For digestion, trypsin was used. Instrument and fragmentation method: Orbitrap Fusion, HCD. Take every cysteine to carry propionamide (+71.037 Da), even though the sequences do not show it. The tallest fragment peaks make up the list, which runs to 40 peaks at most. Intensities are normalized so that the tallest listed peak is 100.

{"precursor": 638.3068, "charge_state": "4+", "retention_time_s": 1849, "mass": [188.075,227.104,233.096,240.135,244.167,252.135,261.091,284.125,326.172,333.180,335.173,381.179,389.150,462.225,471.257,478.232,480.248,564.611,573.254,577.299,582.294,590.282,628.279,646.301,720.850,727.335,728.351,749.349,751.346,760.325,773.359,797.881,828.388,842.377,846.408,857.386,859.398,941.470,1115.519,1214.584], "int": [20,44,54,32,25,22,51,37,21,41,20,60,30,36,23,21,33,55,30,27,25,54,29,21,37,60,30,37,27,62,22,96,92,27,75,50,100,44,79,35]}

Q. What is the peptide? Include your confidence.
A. MEQKENVPPGPEVCITHQEGEK
Confidence: high

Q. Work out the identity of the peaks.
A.
227.10 int(PE)
233.10 a(2)
252.14 int(PPG)
261.09 b(2)
284.13 int(GPE)
326.17 int(PEV)
333.18 y(3)
381.18 int(PGPE)
389.15 b(3)
462.23 y(4)
471.26 int(KENV)
478.23 int(PPGPE)
480.25 int(PGPEV)
564.61 y(15)+++
573.25 y(5)-NH3
577.30 int(PPGPEV)
590.28 y(5)
628.28 b(5)-H2O
720.85 y(12)++
727.34 y(6)
749.35 y(13)++
760.33 b(6)
797.88 y(14)++
828.39 y(7)
842.38 b(7)-NH3
846.41 y(15)++
859.40 b(7)
941.47 y(8)
1115.52 y(9)
1214.58 y(10)

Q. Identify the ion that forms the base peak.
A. The peak at m/z 859.398 belongs to b(7), i.e. the first 7 residues (MEQKENV), charge 1+.